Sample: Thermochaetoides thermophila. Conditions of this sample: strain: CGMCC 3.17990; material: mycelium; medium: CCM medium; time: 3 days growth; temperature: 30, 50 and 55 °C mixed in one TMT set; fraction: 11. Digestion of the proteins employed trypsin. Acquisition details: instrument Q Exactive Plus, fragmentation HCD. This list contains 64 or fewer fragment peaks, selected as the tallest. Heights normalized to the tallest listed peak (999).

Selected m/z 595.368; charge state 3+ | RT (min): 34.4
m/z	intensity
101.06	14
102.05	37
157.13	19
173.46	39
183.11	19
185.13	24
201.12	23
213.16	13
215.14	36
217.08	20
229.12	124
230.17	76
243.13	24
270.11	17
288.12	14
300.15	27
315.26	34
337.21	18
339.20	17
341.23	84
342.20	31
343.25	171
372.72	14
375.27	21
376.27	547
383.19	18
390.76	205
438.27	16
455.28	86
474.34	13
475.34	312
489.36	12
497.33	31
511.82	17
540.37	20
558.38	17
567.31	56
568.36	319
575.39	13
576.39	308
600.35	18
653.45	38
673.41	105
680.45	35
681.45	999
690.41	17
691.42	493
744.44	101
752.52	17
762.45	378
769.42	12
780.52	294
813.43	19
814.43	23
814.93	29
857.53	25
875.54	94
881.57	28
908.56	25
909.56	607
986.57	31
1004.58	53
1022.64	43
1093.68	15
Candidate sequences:
1. (tmt)-IPGALVELAN(deam)TVK(tmt): 99%
Chemical formula: C76[13C]8H144N16[15N]2O23 | Explained intensity: 91% | Bond coverage: 11 of 12 | Organism: Chaetomium thermophilum | Measured neutral mass: 1783.082 Da
Annotated peaks:
- 102.05: Imm-E
- 157.13: int(AL-CO)
- 183.11: int(TV-H2O)
- 185.13: int(AL)
- 201.12: int(TV)
- 213.16: int(LV)
- 215.14: int(EL-CO)
- 217.08: int(N(deam)T)
- 229.12: int(VE)
- 230.17: whole tag
- 243.13: int(EL)
- 270.11: int(AN(deam)T-H2O)
- 288.12: int(AN(deam)T)
- 300.15: int(LAN(deam))
- 315.26: a1+
- 337.21: y4-H2O++
- 339.20: int(PGAL)
- 342.20: int(LVE)
- 343.25: b1+
- 372.72: y5-H2O++
- 376.27: y1+
- 438.27: y6++
- 455.28: int(LVEL)
- 475.34: y2+
- 497.33: b3+
- 540.37: a4+
- 558.38: y3-H2O+
- 567.31: int(PGALVE)
- 568.36: b4+
- 576.39: y3+
- 600.35: y9-NH3++
- 653.45: a5+
- 673.41: y4-H2O+
- 681.45: b5+
- 691.42: y4+
- 744.44: y5-H2O+
- 752.52: a6+
- 762.45: y5+
- 780.52: b6+
- 857.53: y6-H2O+
- 875.54: y6+
- 881.57: a7+
- 909.56: b7+
- 986.57: y7-H2O+
- 1004.58: y7+
- 1022.64: b8+
- 1093.68: b9+